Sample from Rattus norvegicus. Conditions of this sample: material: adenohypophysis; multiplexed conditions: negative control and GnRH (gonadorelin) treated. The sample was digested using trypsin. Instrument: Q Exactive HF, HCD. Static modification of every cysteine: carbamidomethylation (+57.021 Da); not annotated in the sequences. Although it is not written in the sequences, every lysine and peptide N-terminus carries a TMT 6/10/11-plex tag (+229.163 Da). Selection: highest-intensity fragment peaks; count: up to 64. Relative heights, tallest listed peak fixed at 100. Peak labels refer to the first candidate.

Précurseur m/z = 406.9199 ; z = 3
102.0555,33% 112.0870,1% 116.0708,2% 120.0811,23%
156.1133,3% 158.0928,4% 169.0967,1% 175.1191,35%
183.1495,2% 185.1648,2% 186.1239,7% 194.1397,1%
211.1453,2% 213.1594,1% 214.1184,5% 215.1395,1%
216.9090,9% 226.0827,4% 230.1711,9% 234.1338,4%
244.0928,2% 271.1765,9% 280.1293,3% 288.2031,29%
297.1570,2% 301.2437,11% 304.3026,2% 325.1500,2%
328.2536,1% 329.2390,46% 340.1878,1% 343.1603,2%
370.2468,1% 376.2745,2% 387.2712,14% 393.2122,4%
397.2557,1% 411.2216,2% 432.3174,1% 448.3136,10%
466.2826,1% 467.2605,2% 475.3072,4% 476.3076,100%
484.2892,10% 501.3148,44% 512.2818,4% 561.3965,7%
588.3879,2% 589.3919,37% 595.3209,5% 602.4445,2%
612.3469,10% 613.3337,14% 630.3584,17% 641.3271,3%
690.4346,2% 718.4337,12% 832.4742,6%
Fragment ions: 102.0555 -> imm E | 112.0870 -> imm R-NH3 | 120.0811 -> imm F | 158.0928 -> y1-NH3 | 175.1191 -> y1 | 185.1648 -> int VI-CO | 186.1239 -> int NV-CO | 194.1397 -> y3 2+ | 213.1594 -> int VI | 214.1184 -> int NV | 226.0827 -> int EN-H2O | 230.1711 -> cleaved tag | 244.0928 -> int EN | 271.1765 -> y2-NH3 | 288.2031 -> y2 | 301.2437 -> a1 | 325.1500 -> int ENV-H2O | 329.2390 -> b1 | 343.1603 -> int ENV | 370.2468 -> y3-NH3 | 387.2712 -> y3 | 448.3136 -> a2 | 476.3076 -> b2 | 484.2892 -> y4-NH3 | 501.3148 -> y4 | 561.3965 -> a3 | 589.3919 -> b3 | 612.3469 -> y5-H2O | 613.3337 -> y5-NH3 | 630.3584 -> y5 | 690.4346 -> a4 | 718.4337 -> b4 | 832.4742 -> b5
Best match: VFLENVIR, 99%
Monoisotopic mass: 1217.7335 Da; Precursor error: +3.6 ppm; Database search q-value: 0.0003; Taxon: Rattus norvegicus; Measured neutral mass: 1217.738 Da; Order not fixed by the main ion series: none